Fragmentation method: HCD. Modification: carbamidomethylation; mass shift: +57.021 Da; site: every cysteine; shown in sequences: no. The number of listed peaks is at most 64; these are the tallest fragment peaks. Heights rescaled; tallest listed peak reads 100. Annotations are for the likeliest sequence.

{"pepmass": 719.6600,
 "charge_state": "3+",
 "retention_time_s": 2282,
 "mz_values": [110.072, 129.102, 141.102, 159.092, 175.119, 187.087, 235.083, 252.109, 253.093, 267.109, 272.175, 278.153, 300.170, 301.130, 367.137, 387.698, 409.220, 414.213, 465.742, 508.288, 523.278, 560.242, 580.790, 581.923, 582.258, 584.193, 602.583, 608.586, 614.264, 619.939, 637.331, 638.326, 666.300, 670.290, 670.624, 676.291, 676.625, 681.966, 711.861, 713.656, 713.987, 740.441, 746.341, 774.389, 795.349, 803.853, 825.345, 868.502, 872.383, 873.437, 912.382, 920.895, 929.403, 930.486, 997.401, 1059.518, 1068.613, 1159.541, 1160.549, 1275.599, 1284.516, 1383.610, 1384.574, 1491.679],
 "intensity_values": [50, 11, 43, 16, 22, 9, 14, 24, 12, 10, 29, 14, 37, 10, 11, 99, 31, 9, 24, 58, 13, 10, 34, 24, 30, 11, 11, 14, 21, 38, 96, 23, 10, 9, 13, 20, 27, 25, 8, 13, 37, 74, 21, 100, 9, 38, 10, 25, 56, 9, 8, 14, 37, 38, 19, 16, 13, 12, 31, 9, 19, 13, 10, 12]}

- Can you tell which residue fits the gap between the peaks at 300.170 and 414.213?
  Subtraction gives 114.043, which matches the residue mass of asparagine (N) (114.043).

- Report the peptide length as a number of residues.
  The peptide has 18 residues.

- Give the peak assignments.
  774.389 -> y6 | 387.698 -> y6++ | 637.331 -> y5 | 508.288 -> y4 | 872.383 -> y15++ | 110.072 -> imm H | 930.486 -> y8 | 803.853 -> y14++ | 619.939 -> y16+++ | 929.403 -> y16++ | 300.170 -> b2 | 713.987 -> precursor-NH3+++ | 580.790 -> y10++ | 409.220 -> y3 | 582.258 -> y15+++ M+1 | 272.175 -> a2 | 681.966 -> y17+++ | 252.109 -> NH internal | 465.742 -> y8++ | 581.923 -> y15+++ | 175.119 -> y1 | 746.341 -> y13++ | 997.401 -> b8 | 1284.516 -> b11 | 159.092 -> imm W | 1059.518 -> y9 | 920.895 -> y16-NH3++ | 713.656 -> precursor-H2O+++ | 253.093 -> HD internal | 1491.679 -> y13 | 367.137 -> NHD internal | 666.300 -> b5 | 825.345 -> b14++ | 301.130 -> WN internal | 267.109 -> HE internal | 414.213 -> b3 | 1275.599 -> y11

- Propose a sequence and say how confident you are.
  IWNHDSEDTEGVHEVFSR - 99%